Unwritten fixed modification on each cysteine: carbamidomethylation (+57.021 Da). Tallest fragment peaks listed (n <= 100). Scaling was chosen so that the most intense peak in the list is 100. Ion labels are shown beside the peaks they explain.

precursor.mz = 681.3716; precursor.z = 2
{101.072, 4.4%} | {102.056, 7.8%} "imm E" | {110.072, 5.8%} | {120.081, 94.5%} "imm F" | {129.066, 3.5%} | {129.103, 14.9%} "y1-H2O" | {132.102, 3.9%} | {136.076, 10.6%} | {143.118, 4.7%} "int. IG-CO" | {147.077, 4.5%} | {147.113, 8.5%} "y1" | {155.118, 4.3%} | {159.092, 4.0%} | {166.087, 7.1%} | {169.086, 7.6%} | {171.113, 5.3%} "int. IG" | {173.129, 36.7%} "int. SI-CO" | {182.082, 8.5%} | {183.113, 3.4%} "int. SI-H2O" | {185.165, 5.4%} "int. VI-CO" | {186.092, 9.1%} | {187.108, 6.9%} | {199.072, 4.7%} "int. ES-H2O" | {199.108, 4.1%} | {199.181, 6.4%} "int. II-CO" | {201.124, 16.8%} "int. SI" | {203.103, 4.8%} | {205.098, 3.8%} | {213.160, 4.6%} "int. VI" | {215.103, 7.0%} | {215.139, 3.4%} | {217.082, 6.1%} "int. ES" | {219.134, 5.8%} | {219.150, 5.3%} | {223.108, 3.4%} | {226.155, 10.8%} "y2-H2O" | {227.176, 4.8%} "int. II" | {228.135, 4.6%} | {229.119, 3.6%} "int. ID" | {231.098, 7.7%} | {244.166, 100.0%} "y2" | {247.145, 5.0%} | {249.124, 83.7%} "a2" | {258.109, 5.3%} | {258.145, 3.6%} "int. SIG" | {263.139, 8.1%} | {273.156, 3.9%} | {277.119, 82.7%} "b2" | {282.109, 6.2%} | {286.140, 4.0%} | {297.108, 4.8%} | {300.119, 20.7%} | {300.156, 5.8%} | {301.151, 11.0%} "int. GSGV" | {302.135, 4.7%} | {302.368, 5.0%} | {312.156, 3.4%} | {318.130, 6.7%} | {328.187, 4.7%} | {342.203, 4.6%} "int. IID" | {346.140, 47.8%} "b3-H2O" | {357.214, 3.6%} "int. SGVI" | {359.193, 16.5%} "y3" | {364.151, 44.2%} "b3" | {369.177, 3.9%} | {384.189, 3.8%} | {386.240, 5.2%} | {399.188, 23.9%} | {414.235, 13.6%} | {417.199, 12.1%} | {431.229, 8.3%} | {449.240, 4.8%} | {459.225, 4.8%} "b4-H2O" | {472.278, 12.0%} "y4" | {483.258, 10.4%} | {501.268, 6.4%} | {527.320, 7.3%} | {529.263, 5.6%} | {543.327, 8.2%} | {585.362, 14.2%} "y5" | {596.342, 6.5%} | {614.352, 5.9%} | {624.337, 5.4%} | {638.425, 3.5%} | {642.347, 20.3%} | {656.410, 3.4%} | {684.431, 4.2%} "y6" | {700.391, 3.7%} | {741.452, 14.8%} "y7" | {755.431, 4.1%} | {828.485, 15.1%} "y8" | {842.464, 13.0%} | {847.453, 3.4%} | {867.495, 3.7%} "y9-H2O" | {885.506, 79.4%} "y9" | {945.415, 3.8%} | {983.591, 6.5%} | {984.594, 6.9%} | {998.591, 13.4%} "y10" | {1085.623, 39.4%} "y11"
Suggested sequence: FESIGSGVIIDPK [99%]
Formula: C62H100N14O20; Monoisotopic mass: 1360.7238 Da; Mass error: +3.5 ppm; Matched intensity: 67%; Bonds covered: 11 of 12; Observed mass: 1360.729 Da

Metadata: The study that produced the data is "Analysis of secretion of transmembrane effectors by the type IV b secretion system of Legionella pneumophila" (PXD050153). Sample organism: Legionella pneumophila. The proteins underwent trypsin digestion. MS2 spectra: HCD, acquired on Q Exactive.